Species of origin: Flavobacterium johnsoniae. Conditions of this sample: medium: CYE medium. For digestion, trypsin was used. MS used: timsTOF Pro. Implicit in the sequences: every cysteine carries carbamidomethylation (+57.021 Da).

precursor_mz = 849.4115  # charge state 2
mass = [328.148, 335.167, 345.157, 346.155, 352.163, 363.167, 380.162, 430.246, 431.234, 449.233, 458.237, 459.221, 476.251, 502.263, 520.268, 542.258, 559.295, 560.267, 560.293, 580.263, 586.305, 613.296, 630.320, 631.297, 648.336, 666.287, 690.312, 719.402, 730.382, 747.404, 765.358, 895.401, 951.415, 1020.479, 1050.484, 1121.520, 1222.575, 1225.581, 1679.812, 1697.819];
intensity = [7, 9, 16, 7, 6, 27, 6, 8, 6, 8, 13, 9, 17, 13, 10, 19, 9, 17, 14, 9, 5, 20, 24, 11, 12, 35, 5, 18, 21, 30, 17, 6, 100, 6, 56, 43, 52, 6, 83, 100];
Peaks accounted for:
* 951.415 = y(9)
* 1697.819 = prec
* 1050.484 = y(10)
* 1222.575 = y(12)
* 1121.520 = y(11)
* 666.287 = y(6)
* 747.404 = b(7)
* 363.167 = b(3)
* 630.320 = b(6)-H2O
* 730.382 = b(7)-NH3
* 476.251 = b(4)
* 765.358 = y(7)
* 560.267 = b(5)-NH3
* 345.157 = b(3)-H2O
* 458.237 = b(4)-H2O
* 648.336 = b(6)
* 335.167 = a(3)
* 459.221 = b(4)-NH3
* 559.295 = b(5)-H2O
Putative peptide: QSFITAVGEVSDAMSR
Probability: 0.90
Not ruled out: none
Modifications: none
Chemical formula: C71H116N20O26S
Monoisotopic mass: 1696.8090 Da
Precursor error: -0.3 ppm
Intensity explained: 69%
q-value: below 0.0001
Protein: Efflux transporter, outer membrane factor (OMF) lipoprotein, NodT family (SAMN05444388_104360, A0A1M5MYZ2)
Protein's organism: Flavobacterium johnsoniae